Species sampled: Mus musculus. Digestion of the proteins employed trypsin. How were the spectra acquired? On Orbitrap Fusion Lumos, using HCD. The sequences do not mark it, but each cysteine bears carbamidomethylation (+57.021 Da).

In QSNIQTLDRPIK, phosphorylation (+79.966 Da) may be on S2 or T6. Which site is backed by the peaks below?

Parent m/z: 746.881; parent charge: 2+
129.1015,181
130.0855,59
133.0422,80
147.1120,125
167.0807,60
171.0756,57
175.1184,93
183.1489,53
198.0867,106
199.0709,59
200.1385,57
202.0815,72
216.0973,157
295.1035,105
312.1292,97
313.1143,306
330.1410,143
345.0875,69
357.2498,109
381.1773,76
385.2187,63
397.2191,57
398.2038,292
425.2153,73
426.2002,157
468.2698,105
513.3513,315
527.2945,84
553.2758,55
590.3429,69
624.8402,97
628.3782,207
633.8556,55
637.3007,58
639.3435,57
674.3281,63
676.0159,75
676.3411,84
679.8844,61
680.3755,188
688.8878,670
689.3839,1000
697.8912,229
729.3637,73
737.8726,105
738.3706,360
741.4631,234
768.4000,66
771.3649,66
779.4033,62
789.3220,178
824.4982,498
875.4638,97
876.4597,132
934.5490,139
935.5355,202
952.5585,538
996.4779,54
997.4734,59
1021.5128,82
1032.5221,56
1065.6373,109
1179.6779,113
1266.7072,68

When tested against b2 at 216.0973 and b3 at 330.1410, the placement at T6 holds and the placement at S2 does not. Site = T6; peptide = QSNIQT[+79.9663]LDRPIK.

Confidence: 0.99
Assignments:
147.1120 → y1
357.2498 → y3
513.3513 → y4
628.3782 → y5
741.4631 → y6
216.0973 → b2
330.1410 → b3
129.1015 → y1-H2O
130.0855 → y1-NH3
824.4982 → y7-H3PO4
952.5585 → y8-H3PO4
1032.5221 → y8-H2O
1065.6373 → y9-H3PO4
1179.6779 → y10-H3PO4
590.3429 → y10-H3PO4^2+
1266.7072 → y11-H3PO4
198.0867 → b2-H2O
199.0709 → b2-NH3
312.1292 → b3-H2O
313.1143 → b3-NH3
425.2153 → b4-H2O
426.2002 → b4-NH3
553.2758 → b5-H2O
624.8402 → b11-H3PO4^2+
697.8912 → precursor-H3PO4^2+
737.8726 → precursor-H2O^2+
738.3706 → precursor-NH3^2+
202.0815 → internal SN
295.1035 → internal T[+79.9663]L
385.2187 → internal LDR